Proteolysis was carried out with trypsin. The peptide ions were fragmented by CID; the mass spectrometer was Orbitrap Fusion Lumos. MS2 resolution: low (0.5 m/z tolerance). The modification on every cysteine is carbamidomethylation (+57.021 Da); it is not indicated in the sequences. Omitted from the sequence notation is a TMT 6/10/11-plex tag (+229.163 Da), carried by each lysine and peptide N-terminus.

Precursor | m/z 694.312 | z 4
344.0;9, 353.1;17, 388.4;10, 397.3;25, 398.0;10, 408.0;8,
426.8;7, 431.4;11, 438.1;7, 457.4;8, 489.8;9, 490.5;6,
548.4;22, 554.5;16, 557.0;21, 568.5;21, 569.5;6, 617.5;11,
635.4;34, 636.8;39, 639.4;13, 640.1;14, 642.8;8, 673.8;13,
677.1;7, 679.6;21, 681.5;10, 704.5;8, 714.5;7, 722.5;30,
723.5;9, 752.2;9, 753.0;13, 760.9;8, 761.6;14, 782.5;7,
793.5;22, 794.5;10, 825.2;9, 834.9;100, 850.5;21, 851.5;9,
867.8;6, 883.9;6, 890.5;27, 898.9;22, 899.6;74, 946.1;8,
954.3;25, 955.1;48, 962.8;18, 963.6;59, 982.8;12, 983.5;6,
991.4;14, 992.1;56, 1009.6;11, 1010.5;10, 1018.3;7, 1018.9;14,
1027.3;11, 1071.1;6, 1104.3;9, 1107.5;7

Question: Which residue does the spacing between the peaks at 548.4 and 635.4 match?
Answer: The separation is 87.0, consistent with serine (S) at residue mass 87.0.

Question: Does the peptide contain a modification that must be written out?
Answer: None to report.

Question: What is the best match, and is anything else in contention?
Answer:
- ASCSSQQEFQDHMSEPQHQQR: 99%

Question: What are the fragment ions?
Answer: 635.4 b4+; 722.5 b5+; 397.3 y6++; 898.9 y14++; 793.5 y6+; 548.4 b3+; 568.5 y4+; 557.0 y13+++; 850.5 b6+; 639.4 y10++; 1027.3 y16++; 1009.6 y8+; 431.4 y3+; 794.5 y6+ M+1; 388.4 b2+; 851.5 b6+ M+1; 1104.3 b17++; 723.5 b5+ M+1; 704.5 b5-H2O+; 760.9 y12++; 1107.5 b8+; 426.8 y10+++; 1018.3 y16-H2O++; 569.5 y4+ M+1

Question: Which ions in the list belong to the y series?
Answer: y3, y4, y6, y8, y10, y12, y13, y14 and y16.

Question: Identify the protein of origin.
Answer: Cip1-interacting zinc finger protein (CIZ1, Q9ULV3), residues 600 to 620.

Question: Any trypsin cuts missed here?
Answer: None were missed.